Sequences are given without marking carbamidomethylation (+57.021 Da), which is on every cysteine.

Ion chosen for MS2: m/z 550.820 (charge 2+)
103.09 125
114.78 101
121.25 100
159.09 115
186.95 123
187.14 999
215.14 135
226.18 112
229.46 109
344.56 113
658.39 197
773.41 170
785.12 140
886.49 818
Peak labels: 187.14 (a2), 886.49 (y7), 658.39 (y5), 773.41 (y6), 215.14 (b2)
Best candidate: TILDELIQR
Reliability: good
Calculated monoisotopic mass: 1099.6237 Da | Explained intensity: 69% | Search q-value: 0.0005 | Protein's organism: Homo sapiens | Measured neutral mass: 1099.625 Da | Residues whose order the peaks leave open: T1-I2, E5-R9

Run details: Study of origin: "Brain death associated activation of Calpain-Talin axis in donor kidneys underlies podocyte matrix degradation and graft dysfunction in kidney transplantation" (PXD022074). Source organism: Homo sapiens. Experimental condition: run type: fraction series; material: kidney cortex biopsy, pooled; fraction: gel slice 05. Proteins were cut into peptides with trypsin. Acquisition was done on Q Exactive HF.